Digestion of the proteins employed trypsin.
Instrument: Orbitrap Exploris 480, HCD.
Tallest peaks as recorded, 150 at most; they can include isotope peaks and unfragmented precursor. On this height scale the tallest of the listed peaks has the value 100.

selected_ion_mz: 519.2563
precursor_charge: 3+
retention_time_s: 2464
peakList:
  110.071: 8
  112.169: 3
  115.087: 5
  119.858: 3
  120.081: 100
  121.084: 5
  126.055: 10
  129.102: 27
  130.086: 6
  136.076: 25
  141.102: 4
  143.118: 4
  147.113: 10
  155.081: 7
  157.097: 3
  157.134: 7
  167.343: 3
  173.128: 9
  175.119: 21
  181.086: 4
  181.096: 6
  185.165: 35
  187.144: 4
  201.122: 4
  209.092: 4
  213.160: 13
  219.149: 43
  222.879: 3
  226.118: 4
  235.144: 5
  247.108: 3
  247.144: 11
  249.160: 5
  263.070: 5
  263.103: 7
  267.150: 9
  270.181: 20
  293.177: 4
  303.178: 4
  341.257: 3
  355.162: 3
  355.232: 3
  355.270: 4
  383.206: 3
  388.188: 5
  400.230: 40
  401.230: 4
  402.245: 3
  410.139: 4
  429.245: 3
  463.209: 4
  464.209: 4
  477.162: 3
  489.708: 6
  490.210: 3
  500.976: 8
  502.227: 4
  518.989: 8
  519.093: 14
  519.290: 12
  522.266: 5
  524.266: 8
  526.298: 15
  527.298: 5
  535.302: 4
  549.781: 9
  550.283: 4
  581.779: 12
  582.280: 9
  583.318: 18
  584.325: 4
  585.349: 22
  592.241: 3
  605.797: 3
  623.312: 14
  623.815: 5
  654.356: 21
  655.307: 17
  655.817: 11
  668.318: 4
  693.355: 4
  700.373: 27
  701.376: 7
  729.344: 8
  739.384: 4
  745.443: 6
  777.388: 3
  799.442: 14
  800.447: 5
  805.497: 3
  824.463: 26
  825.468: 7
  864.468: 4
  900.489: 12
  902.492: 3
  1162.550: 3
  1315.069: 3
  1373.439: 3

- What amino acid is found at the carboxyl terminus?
  R (arginine).

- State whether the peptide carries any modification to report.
  Yes, oxidation on M5.

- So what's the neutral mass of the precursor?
  1554.747 Da, where the mass equals 3 times (m/z − 1.00728).

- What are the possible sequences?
  1. VFFDM(ox)TVDGKPAGR, probability 0.99

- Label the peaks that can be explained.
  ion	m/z
y(1)	175.119
y(3)	303.178
y(4)	400.230
y(6)	585.349
y(6)^2+	293.177
y(7)	700.373
y(8)	799.442
y(9)	900.489
y(10)^2+	524.266
y(11)	1162.550
y(11)^2+	581.779
y(11)^3+	388.188
y(12)^2+	655.307
b(2)	247.144
y(4)-NH3	383.206
y(11)-CH4SO^2+	549.781
y(12)-CH4SO^2+	623.312
a(2)	219.149
internal TV-CO	173.128
internal TV	201.122
internal PAG	226.118
internal DM(ox)	263.070
internal FD	263.103
internal FDM(ox)	410.139
immonium F	120.081
immonium F M+1	121.084
y(4) M+1	401.230
y(11)-CH4SO^2+ M+1	550.283
y(11)^2+ M+1	582.280
y(12)-CH4SO^2+ M+1	623.815
y(7) M+1	701.376
y(8) M+1	800.447